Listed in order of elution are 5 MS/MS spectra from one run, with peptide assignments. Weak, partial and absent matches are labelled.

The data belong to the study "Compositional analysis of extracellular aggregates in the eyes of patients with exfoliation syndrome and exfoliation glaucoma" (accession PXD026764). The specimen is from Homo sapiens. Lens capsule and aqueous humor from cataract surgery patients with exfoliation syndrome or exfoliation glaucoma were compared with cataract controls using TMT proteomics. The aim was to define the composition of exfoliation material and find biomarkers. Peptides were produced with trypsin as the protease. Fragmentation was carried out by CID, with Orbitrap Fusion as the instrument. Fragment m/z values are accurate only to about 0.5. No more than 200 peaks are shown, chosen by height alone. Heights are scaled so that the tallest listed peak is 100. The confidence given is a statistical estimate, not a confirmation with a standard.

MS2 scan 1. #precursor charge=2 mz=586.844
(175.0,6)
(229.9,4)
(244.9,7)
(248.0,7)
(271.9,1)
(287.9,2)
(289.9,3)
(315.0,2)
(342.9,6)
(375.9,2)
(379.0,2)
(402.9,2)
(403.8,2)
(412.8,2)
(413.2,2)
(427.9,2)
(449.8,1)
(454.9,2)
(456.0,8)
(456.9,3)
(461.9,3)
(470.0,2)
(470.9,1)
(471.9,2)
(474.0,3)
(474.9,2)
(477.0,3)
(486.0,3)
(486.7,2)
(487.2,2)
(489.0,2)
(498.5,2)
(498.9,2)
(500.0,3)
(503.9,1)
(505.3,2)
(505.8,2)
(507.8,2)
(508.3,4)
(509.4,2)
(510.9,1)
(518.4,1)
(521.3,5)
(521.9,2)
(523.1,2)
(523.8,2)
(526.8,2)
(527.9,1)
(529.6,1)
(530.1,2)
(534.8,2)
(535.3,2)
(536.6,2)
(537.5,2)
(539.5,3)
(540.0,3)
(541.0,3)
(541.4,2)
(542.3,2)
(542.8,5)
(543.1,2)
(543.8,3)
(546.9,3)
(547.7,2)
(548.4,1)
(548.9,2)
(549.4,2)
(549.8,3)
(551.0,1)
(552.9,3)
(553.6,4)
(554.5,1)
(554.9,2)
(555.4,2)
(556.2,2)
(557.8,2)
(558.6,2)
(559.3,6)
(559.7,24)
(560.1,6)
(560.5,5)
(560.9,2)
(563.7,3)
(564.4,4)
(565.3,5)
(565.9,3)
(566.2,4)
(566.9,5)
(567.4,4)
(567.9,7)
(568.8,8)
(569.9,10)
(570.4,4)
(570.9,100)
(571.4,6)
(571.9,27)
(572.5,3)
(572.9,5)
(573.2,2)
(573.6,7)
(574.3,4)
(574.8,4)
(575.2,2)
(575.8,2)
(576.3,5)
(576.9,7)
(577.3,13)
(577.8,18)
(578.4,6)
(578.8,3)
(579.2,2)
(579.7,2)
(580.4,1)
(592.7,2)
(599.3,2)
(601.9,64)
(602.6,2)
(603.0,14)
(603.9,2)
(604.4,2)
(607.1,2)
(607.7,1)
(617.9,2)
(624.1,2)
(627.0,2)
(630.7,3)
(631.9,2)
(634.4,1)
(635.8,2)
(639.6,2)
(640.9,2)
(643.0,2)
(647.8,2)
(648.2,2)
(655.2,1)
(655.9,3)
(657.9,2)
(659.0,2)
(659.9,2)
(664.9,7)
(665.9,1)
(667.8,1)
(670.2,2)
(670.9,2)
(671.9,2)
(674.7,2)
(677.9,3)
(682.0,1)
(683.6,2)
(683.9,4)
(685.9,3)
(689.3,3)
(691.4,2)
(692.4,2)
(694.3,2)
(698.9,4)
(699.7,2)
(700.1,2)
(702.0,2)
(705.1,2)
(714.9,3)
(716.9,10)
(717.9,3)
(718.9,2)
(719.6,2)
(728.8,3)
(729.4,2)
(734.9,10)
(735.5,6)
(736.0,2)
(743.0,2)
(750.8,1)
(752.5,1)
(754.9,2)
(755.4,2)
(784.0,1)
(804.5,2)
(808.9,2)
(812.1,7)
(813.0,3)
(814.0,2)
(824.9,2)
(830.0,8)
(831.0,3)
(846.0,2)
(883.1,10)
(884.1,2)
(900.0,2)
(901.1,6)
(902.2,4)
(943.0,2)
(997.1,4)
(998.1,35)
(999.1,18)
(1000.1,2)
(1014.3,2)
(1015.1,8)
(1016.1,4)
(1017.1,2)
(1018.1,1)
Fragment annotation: 601.9 [y5]; 716.9 [y6 +D]; 830.0 [y7 +L]; 342.9 [b1 +(+229.16)-L]; 456.0 [b2 +L]; 570.9 [b3 +D]; 883.1 [b6 +LQA]; 998.1 [b7 +N(+0.98)]; 698.9 [y6-H2O]; 456.9 [b2 isotope]; 717.9 [y6 isotope]; 831.0 [y7 isotope]; 884.1 [b6 isotope]; 999.1 [b7 isotope]
Candidate peptides:
  (+229.16)-LLDLQAN(+0.98)R (confidence 90%)
  (+229.16)-LLDLQ(+0.98)ANR (confidence 5%)
These differ only in where the modification sits.
Modifications: a TMT 6/10/11-plex tag on the N-terminus and deamidation on N7
Matched intensity: 32%
Precursor neutral mass: 1171.673 Da

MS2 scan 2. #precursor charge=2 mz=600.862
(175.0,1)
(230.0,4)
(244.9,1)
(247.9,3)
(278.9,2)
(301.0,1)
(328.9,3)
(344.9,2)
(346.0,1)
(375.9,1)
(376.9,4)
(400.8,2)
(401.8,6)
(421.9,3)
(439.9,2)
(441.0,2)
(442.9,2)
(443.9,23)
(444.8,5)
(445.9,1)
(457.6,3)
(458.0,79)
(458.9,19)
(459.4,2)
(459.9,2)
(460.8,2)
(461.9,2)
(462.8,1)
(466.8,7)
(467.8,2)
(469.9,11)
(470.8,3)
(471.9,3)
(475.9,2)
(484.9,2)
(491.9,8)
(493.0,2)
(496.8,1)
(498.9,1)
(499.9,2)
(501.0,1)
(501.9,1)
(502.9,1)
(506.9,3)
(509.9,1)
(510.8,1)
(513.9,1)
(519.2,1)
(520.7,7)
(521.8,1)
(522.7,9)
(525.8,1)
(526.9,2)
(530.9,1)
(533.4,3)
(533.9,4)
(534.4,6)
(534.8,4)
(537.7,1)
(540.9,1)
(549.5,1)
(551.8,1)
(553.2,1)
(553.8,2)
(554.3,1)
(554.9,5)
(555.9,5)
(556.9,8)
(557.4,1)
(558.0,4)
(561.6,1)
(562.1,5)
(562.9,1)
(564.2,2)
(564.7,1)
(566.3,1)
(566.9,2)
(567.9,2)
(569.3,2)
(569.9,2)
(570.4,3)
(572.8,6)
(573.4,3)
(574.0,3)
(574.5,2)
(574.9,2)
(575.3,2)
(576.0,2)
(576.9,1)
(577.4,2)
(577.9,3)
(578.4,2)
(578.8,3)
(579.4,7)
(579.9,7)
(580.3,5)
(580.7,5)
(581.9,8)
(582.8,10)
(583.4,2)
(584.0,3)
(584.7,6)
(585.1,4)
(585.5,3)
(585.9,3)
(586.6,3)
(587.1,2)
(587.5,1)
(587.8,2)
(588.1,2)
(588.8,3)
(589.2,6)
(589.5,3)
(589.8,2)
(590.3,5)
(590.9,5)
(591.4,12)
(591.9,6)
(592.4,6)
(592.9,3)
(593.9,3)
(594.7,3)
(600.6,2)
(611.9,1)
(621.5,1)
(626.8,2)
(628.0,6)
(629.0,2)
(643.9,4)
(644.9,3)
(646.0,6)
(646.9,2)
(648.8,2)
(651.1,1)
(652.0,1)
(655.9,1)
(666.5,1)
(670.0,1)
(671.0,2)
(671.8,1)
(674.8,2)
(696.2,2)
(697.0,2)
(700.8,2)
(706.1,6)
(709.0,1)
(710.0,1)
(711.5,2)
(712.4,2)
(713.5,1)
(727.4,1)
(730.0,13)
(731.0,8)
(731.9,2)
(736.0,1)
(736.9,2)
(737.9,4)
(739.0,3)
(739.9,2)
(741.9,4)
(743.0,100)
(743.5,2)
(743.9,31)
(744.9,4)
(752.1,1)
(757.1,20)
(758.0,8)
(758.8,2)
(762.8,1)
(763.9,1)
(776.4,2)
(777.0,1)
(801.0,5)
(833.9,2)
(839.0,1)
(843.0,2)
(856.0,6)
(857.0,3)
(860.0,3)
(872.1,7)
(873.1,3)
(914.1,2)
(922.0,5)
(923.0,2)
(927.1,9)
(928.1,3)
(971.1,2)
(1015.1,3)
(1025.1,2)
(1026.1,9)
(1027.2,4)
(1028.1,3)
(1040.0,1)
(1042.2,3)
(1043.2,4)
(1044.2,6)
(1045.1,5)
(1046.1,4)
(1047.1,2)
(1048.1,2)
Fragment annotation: 458.0 [y4]; 643.9 [y6 +AD]; 757.1 [y7 +I]; 872.1 [y8 +N(+0.98)]; 328.9 [b1 +(+229.16)-V]; 443.9 [b2 +N(+0.98)]; 556.9 [b3 +I]; 628.0 [b4 +A]; 743.0 [b5 +D]; 856.0 [b6 +L]; 927.1 [b7 +A]; 1026.1 [b8 +V]; 591.4 [prec-H2O(2+)]; 444.8 [b2 isotope]; 458.9 [y4 isotope]; 629.0 [b4 isotope]; 758.0 [y7 isotope]; 857.0 [b6 isotope]; 873.1 [y8 isotope]; 928.1 [b7 isotope]; 1027.2 [b8 isotope]
Candidate peptides:
  (+229.16)-VN(+0.98)IADLAVR (confidence 95%)
Modifications: a TMT 6/10/11-plex tag on the N-terminus and deamidation on N2
Matched intensity: 38%
Precursor neutral mass: 1199.709 Da

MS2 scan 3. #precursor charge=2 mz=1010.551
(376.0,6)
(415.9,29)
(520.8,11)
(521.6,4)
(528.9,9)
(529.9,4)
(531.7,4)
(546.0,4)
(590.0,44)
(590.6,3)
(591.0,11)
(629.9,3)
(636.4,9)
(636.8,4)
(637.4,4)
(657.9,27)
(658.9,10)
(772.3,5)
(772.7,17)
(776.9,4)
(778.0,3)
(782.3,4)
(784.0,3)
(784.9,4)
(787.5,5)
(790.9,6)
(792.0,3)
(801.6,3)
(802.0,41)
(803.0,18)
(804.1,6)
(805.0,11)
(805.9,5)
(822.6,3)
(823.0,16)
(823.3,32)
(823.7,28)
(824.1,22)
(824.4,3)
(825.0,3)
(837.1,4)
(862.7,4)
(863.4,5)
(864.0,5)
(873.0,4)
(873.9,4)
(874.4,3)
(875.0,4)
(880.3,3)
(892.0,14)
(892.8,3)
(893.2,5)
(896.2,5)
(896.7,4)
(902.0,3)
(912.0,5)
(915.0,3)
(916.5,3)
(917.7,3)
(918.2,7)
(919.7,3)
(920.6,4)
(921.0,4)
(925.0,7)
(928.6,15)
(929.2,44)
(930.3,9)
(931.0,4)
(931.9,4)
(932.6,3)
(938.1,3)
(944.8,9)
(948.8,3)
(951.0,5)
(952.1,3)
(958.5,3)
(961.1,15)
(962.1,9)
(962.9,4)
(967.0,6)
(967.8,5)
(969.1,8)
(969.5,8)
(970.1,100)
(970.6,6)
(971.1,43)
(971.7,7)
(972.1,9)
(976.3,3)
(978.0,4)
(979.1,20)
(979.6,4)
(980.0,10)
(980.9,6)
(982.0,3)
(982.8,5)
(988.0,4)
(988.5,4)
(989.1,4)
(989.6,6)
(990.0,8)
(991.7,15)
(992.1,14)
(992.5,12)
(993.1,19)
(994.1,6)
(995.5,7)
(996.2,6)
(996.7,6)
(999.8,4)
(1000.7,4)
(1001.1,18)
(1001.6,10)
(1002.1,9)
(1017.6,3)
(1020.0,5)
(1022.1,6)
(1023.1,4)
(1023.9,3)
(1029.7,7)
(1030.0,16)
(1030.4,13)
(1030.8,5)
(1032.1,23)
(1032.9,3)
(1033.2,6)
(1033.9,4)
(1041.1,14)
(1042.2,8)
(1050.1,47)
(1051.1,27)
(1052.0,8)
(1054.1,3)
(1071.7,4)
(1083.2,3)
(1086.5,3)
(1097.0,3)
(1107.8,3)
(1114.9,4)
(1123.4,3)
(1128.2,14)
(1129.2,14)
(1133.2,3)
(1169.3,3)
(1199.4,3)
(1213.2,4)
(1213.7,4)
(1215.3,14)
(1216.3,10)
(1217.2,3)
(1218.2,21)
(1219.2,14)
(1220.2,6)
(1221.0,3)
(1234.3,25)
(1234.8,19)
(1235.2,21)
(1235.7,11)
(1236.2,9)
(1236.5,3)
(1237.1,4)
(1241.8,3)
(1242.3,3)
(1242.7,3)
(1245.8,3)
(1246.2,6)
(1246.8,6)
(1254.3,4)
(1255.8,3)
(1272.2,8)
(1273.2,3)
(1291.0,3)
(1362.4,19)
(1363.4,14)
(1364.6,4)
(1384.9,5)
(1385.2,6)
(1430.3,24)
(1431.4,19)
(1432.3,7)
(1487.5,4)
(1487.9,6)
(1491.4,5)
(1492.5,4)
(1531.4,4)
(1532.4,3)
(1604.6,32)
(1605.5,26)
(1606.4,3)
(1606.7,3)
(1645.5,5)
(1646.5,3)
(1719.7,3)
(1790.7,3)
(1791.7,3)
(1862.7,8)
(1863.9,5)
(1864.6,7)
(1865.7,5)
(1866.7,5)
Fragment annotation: 376.0 [y1 +K(+229.16)]; 590.0 [y3 +TL]; 802.0 [y5 +PD]; 873.0 [y6 +A]; 970.1 [y7 +P]; 1041.1 [y8 +A]; 1128.2 [y9 +S]; 1215.3 [y10 +S]; 1362.4 [y11 +F]; 1491.4 [y12 +Q(+0.98)]; 1604.6 [y13 +L]; 415.9 [b2 +(+229.16)-AD]; 528.9 [b3 +L]; 657.9 [b4 +Q(+0.98)]; 805.0 [b5 +F]; 892.0 [b6 +S]; 979.1 [b7 +S]; 1050.1 [b8 +A]; 1218.2 [b10 +PA]; 1430.3 [b12 +PD]; 1531.4 [b13 +T]; 961.1 [b7-H2O]; 1032.1 [b8-H2O]; 1001.1 [prec-H2O(2+)]; 658.9 [b4 isotope]; 803.0 [y5 isotope]; 805.9 [b5 isotope]; 892.8 [b6 isotope]; 1042.2 [y8 isotope]; 1051.1 [b8 isotope]; 1216.3 [y10 isotope]; 1219.2 [b10 isotope]; 1363.4 [y11 isotope]; 1431.4 [b12 isotope]; 1492.5 [y12 isotope]; 1532.4 [b13 isotope]; 1605.5 [y13 isotope]
Candidate peptides:
  (+229.16)-ADLQ(+0.98)FSSAPAPDTLK(+229.16) (confidence 98%)
Modifications: a TMT 6/10/11-plex tag on the N-terminus, deamidation on Q4 and a TMT 6/10/11-plex tag on K15
Matched intensity: 40%
Precursor neutral mass: 2019.087 Da

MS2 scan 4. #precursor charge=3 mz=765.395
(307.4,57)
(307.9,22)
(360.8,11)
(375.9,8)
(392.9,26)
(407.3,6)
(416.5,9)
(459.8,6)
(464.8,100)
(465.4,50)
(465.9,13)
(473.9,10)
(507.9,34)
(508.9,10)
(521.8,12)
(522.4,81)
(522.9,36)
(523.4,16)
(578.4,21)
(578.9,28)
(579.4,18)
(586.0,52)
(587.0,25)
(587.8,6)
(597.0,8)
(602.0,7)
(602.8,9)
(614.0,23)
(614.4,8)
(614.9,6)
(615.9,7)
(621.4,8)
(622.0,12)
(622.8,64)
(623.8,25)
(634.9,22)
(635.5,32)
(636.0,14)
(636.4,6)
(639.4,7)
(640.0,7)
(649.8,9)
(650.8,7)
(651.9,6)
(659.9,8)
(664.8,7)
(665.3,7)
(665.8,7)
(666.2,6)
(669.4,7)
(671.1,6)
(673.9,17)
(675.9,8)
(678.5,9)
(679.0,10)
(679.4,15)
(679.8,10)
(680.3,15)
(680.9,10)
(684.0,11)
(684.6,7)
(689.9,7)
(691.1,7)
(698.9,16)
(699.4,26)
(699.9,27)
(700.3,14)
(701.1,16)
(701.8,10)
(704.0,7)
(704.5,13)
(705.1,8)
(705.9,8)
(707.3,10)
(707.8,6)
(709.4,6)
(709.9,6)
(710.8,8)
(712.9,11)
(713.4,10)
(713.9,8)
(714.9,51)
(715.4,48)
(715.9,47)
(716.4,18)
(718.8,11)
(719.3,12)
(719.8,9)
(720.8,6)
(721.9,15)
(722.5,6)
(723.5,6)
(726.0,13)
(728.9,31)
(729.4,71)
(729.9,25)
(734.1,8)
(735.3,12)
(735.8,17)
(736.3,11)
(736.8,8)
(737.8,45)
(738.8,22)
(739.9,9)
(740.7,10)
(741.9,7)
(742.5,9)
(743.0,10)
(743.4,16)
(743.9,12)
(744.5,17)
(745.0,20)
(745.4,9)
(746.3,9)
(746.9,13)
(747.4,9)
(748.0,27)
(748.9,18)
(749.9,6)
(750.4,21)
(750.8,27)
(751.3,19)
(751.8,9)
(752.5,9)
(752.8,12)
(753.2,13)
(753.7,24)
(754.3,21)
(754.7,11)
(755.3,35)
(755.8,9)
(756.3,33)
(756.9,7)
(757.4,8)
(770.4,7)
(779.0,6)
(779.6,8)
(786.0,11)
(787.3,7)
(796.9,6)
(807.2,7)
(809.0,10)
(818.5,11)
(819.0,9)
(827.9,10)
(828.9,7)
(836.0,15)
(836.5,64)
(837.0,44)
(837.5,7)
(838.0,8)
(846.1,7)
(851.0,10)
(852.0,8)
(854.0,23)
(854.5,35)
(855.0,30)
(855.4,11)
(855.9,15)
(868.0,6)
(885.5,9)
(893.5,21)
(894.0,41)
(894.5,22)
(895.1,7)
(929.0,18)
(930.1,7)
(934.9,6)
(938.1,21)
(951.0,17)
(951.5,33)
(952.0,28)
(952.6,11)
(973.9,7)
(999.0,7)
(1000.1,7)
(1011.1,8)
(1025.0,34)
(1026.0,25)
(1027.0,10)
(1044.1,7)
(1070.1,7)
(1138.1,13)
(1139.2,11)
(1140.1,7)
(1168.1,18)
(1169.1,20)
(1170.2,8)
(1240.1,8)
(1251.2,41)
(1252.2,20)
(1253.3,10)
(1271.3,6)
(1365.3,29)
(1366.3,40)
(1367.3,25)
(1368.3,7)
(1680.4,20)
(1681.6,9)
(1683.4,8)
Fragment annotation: 392.9 [y3 +AFR]; 507.9 [y4 +D]; 622.8 [y5 +N(+0.98)]; 737.8 [y6 +D]; 851.0 [y7 +I]; 938.1 [y8 +S]; 1025.0 [y9 +S]; 1138.1 [y10 +I]; 1251.2 [y11 +L]; 1366.3 [y12 +N(+0.98)]; 740.7 [y13(2+) +N]; 1680.4 [y15 +LS]; 614.0 [b3 +(+229.16)-RID]; 307.4 [b3(2+)]; 464.8 [b6(2+) +LSN]; 522.4 [b7(2+) +N(+0.98)]; 635.5 [b9(2+) +LI]; 678.5 [b10(2+) +S]; 721.9 [b11(2+) +S]; 836.5 [b13(2+) +ID]; 894.0 [b14(2+) +N(+0.98)]; 951.5 [b15(2+) +D]; 597.0 [b3-NH3]; 586.0 [a3]; 508.9 [y4 isotope]; 623.8 [y5 isotope]; 738.8 [y6 isotope]; 1026.0 [y9 isotope]; 1139.2 [y10 isotope]; 1252.2 [y11 isotope]; 1367.3 [y12 isotope]; 1681.6 [y15 isotope]
Candidate peptides:
  (+229.16)-RIDLSNN(+0.98)LISSIDN(+0.98)DAFR (confidence 60%)
  (+229.16)-RIDLSN(+0.98)NLISSIDN(+0.98)DAFR (confidence 30%)
These differ only in where the modification sits.
Precursor neutral mass: 2293.163 Da

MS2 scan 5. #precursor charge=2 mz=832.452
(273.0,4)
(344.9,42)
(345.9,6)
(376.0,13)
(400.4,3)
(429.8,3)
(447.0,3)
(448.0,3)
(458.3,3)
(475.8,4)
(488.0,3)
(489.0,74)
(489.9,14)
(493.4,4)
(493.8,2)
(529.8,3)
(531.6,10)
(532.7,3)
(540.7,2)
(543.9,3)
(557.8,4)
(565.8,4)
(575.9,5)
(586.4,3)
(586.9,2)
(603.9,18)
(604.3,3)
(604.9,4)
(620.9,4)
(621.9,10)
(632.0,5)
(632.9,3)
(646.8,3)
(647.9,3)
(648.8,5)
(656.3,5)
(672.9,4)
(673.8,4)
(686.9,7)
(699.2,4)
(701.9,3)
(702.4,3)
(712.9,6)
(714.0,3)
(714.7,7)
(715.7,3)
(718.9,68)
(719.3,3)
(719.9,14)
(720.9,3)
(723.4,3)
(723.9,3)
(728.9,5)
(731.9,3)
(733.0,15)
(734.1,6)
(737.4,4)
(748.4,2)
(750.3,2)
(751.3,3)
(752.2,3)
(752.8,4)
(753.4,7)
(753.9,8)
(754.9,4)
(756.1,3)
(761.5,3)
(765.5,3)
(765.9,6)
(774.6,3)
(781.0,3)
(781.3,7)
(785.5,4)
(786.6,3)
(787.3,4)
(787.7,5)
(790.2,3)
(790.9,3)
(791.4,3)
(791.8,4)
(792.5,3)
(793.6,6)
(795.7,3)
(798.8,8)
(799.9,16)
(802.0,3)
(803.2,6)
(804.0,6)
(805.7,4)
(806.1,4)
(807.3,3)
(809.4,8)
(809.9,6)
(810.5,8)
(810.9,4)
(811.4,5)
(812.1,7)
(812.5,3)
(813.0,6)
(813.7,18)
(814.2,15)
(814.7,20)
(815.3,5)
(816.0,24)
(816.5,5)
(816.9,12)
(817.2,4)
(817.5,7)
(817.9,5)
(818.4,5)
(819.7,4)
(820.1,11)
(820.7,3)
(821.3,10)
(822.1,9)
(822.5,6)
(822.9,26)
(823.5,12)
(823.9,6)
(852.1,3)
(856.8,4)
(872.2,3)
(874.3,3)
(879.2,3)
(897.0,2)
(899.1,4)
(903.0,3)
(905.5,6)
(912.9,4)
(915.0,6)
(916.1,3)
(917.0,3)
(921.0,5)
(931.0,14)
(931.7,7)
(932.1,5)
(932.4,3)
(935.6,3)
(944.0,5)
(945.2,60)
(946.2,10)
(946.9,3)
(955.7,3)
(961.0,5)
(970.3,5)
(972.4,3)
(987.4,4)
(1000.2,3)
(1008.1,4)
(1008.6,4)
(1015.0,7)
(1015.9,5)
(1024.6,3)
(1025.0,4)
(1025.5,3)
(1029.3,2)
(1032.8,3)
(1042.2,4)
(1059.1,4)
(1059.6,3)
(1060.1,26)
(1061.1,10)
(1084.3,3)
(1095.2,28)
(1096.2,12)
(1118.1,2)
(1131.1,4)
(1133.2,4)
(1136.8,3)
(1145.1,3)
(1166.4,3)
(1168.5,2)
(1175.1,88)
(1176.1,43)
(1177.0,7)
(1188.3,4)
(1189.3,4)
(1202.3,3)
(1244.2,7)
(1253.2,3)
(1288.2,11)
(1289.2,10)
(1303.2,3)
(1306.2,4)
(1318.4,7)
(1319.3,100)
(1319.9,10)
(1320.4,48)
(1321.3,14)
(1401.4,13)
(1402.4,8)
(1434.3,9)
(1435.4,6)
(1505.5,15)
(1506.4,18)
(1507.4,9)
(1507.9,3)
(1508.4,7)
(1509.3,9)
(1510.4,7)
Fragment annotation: 376.0 [y1 +K(+229.16)]; 489.0 [y2 +L]; 733.0 [y4 +ED]; 945.2 [y6 +LV]; 1188.3 [y8 +QD]; 1319.3 [y9 +M]; 344.9 [b1 +(+229.16)-N(+0.98)]; 475.8 [b2 +M]; 718.9 [b4 +QD]; 931.0 [b6 +LV]; 1060.1 [b7 +E]; 1175.1 [b8 +D]; 1288.2 [b9 +L]; 701.9 [b4-NH3]; 575.9 [a3]; 603.9 [b3 or y3]; 489.9 [y2 isotope]; 734.1 [y4 isotope]; 946.2 [y6 isotope]; 1061.1 [b7 isotope]; 1176.1 [b8 isotope]; 1189.3 [y8 isotope]; 1289.2 [b9 isotope]
Candidate peptides:
  (+229.16)-N(+0.98)MQDLVEDLK(+229.16) (confidence 95%)
Modifications: a TMT 6/10/11-plex tag on the N-terminus, deamidation on N1 and a TMT 6/10/11-plex tag on K10
Matched intensity: 39%
Precursor neutral mass: 1662.889 Da